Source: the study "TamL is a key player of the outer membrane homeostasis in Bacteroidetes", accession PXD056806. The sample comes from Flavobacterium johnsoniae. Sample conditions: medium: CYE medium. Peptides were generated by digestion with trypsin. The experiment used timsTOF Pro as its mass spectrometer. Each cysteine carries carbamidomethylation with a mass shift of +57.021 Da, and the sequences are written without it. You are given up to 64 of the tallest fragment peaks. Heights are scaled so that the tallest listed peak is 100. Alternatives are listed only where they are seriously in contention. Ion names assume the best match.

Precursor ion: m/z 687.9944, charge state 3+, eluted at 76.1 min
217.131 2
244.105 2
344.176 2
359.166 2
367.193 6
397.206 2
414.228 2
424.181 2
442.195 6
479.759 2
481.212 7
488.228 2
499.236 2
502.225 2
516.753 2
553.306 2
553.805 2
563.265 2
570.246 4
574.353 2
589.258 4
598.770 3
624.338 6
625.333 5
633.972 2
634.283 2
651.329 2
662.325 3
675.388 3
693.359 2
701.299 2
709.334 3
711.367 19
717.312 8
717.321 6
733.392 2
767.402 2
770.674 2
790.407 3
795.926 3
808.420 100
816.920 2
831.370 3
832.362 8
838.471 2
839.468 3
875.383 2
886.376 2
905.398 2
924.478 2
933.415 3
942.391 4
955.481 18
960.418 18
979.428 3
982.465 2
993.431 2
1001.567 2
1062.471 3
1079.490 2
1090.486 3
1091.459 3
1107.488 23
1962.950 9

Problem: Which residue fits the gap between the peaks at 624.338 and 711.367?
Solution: The peaks are 87.029 apart, matching serine (S) with residue mass 87.032.

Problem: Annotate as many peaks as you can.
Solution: 217.131 -> a2+ | 367.193 -> y3+ | 442.195 -> int. PTNE | 553.306 -> y5+ | 589.258 -> b5+ | 624.338 -> y6+ | 693.359 -> y7-H2O+ | 711.367 -> y7+ | 717.321 -> b6+ | 790.407 -> y8-H2O+ | 808.420 -> y8+ | 886.376 -> b7-NH3+ | 955.481 -> y9+ | 960.418 -> b8+ | 1079.490 -> a9+ | 1107.488 -> b9+

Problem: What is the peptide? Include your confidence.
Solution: FPTNEQWGFFPSASVGYK (99%)

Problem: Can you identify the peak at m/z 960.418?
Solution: mz=960.418; ion=b8+; description=the first 8 residues (FPTNEQWG), charge 1+

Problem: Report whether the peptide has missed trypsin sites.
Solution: No missed sites.